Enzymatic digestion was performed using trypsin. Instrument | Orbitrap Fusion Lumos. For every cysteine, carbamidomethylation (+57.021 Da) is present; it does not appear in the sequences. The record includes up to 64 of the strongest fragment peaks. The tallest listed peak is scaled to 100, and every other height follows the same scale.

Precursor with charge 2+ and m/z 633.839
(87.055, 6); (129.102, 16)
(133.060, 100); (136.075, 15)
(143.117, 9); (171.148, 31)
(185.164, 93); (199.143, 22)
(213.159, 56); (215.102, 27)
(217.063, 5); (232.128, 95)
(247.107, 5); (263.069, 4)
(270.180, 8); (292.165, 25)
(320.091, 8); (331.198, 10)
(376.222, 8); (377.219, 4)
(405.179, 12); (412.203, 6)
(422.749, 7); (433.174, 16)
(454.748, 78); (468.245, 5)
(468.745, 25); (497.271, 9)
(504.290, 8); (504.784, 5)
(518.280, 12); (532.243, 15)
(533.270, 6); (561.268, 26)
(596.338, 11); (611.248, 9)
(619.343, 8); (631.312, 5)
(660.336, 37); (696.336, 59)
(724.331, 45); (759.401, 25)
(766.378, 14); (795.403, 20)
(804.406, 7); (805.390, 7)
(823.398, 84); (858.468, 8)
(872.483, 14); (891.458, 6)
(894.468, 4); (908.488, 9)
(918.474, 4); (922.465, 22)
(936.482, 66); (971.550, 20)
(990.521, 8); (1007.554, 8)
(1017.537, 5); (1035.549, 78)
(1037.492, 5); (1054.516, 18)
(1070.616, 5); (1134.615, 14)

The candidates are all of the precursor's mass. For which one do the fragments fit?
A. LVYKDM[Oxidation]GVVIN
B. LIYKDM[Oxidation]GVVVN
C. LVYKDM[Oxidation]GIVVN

C, that is, LVYKDM[Oxidation]GIVVN. The b and y ions that match come to 11 for A, 8 for B and 16 for C.

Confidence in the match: 99%
Fragment assignments: immonium N (87.055), y1 (133.060), immonium Y (136.075), int VV-CO (171.148), a2 (185.164), int VV (199.143), b2 (213.159), y2-NH3 (215.102), y2 (232.128), int DM[Oxidation] (263.069), int GIV (270.180), int YK (292.165), int DM[Oxidation]G (320.091), y3 (331.198), b3 (376.222), b7++ (412.203), int DM[Oxidation]GI (433.174), b8++ (468.745), b9++ (518.280), b5 (619.343), y6-NH3 (631.312), b7-CH4SO (759.401), b6 (766.378), a7 (795.403), b7-H2O (805.390), b7 (823.398), b8-CH4SO (872.483), y8 (891.458), a8 (908.488), b8-H2O (918.474), b8 (936.482), b9-CH4SO (971.550), y9-CH4SO (990.521), a9 (1007.554), b9-H2O (1017.537), b9 (1035.549), y9-NH3 (1037.492), y9 (1054.516), b10-CH4SO (1070.616), b10 (1134.615)